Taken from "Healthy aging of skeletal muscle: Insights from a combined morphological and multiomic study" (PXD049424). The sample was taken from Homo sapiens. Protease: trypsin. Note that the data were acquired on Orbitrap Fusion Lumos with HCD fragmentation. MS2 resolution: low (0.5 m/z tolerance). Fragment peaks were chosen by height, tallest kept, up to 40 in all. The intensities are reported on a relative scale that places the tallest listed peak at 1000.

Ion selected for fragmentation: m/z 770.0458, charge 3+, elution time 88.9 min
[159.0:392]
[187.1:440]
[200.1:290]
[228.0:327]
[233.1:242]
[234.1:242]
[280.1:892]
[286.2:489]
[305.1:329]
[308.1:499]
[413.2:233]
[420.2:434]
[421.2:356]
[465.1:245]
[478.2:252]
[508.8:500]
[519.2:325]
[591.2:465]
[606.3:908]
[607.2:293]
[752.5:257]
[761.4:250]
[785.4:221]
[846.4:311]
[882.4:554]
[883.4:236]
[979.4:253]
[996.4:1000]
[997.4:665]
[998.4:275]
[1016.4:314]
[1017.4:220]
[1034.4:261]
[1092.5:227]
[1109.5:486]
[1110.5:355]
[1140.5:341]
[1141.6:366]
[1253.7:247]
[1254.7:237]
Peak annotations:
y2	234.1
a2	280.1
y3	305.1
b2	308.1
y4	420.2
b4	478.2
y5	519.2
b5 or b11-H2O 2+	591.2
y6	606.3
y6 isotope	607.2
b14-H2O 2+	761.4
b8-H2O	846.4
y8	882.4
y8 isotope	883.4
y9-NH3	979.4
y9	996.4
y9 isotope	997.4
b10-H2O	1034.4
y10-NH3	1092.5
y10	1109.5
y10 isotope	1110.5
Potential peptides: {"C(cam)FIGLEGSTSFLNLYSVDASK": 0.99}
Formula: C103H158N24O34S
Share of listed intensity explained: 61%
Taxon: Homo sapiens
Neutral mass: 2307.116 Da
Residues whose order the peaks leave open: C1-F2, I3-G4, L5-F11, L14-Y15, S20-K21